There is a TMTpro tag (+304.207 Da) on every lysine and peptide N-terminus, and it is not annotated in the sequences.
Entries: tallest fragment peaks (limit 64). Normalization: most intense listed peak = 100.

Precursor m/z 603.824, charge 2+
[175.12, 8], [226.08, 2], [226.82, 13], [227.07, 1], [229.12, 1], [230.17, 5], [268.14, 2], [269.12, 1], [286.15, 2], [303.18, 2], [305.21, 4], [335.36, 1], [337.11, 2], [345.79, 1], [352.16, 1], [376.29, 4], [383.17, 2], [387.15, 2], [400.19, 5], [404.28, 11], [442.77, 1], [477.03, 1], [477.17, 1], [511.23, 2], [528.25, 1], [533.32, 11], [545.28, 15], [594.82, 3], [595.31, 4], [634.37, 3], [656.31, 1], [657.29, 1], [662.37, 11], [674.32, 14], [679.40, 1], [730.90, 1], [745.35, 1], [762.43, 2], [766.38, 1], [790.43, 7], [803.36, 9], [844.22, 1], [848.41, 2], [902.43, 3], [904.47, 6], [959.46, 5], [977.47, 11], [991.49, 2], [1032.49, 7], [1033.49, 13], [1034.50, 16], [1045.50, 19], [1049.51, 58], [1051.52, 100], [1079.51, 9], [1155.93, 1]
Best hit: VEEQNQR, probability 99%
Mods: only the fixed ones
Chemical formula: C43[13C]7H84N14[15N]2O18
Calculated monoisotopic mass: 1205.6325 Da
Bonds covered: 6 of 6
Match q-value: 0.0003
Observed mass: 1205.633 Da
Residues whose order the peaks leave open: none
Labelled peaks: y1 at 175.12, y2 at 303.18, y4 at 545.28, y5 at 674.32, y6 at 803.36, b1 at 404.28, b2 at 533.32, b3 at 662.37, b4 at 790.43, b5 at 904.47, y2-NH3 at 286.15, y3-NH3 at 400.19, y4-NH3 at 528.25, y5-H2O at 656.31, y5-NH3 at 657.29, a1 at 376.29, a3 at 634.37, a4 at 762.43, prec-H2O++ at 594.82, prec-NH3++ at 595.31, internal-EEQ at 387.15, cleaved tag at 305.21

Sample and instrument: Protease: trypsin. The mass spectrometer was Orbitrap Fusion Lumos.